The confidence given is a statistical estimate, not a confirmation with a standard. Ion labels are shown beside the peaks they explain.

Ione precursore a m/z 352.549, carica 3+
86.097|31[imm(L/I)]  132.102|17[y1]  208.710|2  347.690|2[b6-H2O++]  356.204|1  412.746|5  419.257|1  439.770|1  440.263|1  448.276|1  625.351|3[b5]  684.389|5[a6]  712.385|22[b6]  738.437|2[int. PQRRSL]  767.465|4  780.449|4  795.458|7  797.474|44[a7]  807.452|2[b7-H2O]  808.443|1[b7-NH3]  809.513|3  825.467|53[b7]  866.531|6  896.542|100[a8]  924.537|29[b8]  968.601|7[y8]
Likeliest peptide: SPQRRSLVL [99%]
Chemical formula: C45H82N16O13 | Theoretical neutral mass: 1054.6247 Da | Matched intensity: 90% | Cleavages seen: 5 of 8 | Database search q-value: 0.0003 | Organism: Homo sapiens | Neutral mass: 1054.625 Da

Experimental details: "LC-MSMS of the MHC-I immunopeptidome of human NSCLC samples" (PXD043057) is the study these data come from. Source organism: Homo sapiens. The peptides under study were measured in the absence of a protease digestion step. The instrument was orbitrap.